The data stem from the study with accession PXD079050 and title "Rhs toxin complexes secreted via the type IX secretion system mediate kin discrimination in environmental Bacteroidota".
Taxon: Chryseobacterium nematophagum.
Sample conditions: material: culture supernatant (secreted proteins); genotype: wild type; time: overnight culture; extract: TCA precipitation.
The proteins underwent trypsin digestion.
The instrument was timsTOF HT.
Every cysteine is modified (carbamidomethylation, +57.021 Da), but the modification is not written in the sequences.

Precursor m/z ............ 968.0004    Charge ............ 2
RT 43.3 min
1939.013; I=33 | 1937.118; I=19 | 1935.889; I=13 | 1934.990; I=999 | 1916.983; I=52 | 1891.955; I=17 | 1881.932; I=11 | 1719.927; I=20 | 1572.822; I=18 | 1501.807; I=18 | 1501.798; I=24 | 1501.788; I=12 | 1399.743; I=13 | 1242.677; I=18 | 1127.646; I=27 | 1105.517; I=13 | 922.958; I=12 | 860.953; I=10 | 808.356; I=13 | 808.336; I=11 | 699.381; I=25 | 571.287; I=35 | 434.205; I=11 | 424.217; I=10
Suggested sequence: TNFATSAN[Deamidated]TTLLKFNYK (confidence 0.90)
Mods: deamidation on N8 | Calculated mass: 1933.9785 Da | Mass error: +4.0 ppm | Intensity explained: 82% | Bond coverage: 7 of 16 | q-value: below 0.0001 | Observed mass: 1933.986 Da | Order taken from the database: T1-F3, T5-A7, T9-L12, N15-K17
Marked peaks: {"424.22": "y3", "434.21": "b4", "571.29": "y4", "699.38": "y5", "808.36": "b8", "1105.52": "b11-H2O", "1127.65": "y9", "1242.68": "y10", "1501.79": "y13", "1572.82": "y14", "1934.99": "parent"}